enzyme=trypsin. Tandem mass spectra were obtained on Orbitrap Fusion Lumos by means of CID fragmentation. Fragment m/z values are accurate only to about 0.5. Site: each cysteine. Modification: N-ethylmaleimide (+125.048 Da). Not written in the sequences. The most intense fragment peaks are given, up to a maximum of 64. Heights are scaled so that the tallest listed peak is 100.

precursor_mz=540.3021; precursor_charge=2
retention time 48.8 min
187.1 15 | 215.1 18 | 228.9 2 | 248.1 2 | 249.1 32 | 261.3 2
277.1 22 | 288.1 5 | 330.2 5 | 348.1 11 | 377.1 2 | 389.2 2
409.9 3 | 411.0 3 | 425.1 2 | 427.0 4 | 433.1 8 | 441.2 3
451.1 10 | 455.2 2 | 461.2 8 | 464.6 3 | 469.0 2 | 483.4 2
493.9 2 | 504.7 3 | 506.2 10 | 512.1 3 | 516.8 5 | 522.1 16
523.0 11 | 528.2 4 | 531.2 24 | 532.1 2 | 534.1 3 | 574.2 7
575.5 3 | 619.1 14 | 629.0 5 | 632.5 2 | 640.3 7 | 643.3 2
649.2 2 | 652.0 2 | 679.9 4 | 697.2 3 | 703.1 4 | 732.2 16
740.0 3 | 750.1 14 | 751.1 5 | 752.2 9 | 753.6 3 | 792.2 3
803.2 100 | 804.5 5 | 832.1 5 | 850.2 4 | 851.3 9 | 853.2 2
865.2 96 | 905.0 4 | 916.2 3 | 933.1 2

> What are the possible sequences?
1) YIALLEETK, almost certain

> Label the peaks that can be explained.
248.1  y2
377.1  y3
506.2  y4
619.1  y5
732.2  y6
803.2  y7
277.1  b2
348.1  b3
461.2  b4
574.2  b5
703.1  b6
330.2  b3-H2O
249.1  a2
531.2  p-H2O^2

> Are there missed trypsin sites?
No missed cleavages.

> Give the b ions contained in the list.
b2, b3, b4, b5 and b6.